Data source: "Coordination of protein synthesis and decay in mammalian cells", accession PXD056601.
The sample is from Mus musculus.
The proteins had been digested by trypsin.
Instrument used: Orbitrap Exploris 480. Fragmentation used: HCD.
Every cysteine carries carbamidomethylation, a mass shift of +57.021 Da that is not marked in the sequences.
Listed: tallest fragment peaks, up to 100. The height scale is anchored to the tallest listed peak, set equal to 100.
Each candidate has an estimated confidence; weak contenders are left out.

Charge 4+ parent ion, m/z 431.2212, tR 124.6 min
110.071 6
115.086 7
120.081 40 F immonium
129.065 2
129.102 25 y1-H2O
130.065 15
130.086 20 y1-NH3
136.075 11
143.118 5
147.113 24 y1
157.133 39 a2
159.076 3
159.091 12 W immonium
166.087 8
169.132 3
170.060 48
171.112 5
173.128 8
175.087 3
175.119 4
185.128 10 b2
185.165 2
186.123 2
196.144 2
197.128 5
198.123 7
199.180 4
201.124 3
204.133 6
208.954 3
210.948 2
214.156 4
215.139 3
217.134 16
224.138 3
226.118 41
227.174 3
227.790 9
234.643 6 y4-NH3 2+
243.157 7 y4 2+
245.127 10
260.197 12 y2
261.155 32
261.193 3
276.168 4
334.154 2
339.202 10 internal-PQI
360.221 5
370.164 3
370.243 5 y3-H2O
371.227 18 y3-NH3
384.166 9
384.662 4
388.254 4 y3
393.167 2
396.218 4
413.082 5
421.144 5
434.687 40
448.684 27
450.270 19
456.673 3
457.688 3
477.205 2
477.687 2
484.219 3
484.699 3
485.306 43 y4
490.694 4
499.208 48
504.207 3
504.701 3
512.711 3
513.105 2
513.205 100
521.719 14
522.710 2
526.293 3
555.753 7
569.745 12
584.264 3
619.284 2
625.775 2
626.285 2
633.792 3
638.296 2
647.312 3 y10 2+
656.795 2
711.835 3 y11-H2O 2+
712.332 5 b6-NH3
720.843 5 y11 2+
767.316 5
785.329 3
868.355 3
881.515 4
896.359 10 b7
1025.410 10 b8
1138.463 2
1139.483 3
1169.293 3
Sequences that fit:
1. ALPFWNEEIVPQIK with a potassium ion in place of a proton (+37.956 Da); the site is not settled (strong)
Neutral mass: 1720.856 Da